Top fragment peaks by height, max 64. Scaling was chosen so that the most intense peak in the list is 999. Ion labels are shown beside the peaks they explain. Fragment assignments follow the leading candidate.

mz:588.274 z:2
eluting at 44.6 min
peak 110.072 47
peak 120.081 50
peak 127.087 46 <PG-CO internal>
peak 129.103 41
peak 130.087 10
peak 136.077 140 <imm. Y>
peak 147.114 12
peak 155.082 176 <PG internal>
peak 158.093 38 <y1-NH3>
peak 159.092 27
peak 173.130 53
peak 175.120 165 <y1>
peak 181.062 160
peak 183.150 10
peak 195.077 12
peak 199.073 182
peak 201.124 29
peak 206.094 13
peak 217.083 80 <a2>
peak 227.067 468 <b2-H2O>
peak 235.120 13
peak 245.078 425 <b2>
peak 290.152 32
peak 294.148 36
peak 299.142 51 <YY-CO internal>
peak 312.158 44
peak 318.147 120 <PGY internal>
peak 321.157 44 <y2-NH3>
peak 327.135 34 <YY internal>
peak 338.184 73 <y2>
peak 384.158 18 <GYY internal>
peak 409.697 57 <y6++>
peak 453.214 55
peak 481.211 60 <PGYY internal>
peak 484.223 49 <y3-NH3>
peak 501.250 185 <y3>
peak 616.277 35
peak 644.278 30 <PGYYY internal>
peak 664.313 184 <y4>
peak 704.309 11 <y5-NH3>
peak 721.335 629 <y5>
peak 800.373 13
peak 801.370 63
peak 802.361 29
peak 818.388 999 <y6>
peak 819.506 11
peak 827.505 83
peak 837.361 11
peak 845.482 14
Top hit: Q(+0.98)DLPGYYYR - confident
Modifications: deamidation on Q1
Chemical formula: C55H74N12O17
Calculated monoisotopic mass: 1174.5295 Da
Share of listed intensity explained: 79%
Source protein: Arachidonate 12-lipoxygenase, 12R-type (ALOX12B, O75342)
Taxon: Homo sapiens
Measured neutral mass: 1174.533 Da

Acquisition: Sample: Homo sapiens. The fragmentation method was HCD.